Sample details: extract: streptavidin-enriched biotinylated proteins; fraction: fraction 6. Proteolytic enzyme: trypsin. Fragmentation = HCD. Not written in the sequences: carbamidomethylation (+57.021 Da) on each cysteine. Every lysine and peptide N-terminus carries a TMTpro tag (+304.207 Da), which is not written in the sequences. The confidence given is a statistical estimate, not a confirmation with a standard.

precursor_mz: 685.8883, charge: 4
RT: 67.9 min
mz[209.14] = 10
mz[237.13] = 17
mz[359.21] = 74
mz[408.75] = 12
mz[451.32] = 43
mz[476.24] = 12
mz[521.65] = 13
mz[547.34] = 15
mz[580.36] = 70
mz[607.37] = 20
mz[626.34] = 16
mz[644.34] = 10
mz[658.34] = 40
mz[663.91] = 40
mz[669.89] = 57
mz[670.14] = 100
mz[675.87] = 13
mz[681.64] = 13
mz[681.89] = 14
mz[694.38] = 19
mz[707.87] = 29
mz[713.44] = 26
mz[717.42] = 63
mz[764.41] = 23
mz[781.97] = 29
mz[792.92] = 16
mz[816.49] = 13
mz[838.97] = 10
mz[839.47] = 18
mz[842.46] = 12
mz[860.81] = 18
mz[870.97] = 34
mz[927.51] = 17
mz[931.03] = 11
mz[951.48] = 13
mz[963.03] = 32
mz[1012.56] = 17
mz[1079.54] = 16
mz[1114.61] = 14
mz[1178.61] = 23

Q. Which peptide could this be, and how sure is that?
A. ELM(+15.99)QEQVHVLGVGLAVHEK
Assignment confidence: 99%

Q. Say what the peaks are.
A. 451.32: y1, 580.36: y2, 717.42: y3, 359.21: y3 2+, 816.49: y4, 408.75: y4 2+, 607.37: y9 2+, 663.91: y10 2+, 713.44: y11 2+, 781.97: y12 2+, 521.65: y12 3+, 547.34: b2, 694.38: b3, 951.48: b5, 1079.54: b6, 1178.61: b7, 658.34: b8 2+, 707.87: b9 2+, 764.41: b10 2+, 792.92: b11 2+, 842.46: b12 2+, 870.97: b13 2+, 927.51: b14 2+, 963.03: b15 2+, 1012.56: b16 2+, 1114.61: b7-CH4SO, 669.89: prec-CH4SO 4+, 681.64: prec-NH3 4+, 209.14: VH-CO internal, 237.13: VH internal, 670.14: prec-CH4SO 4+ isotope, 681.89: prec-NH3 4+ isotope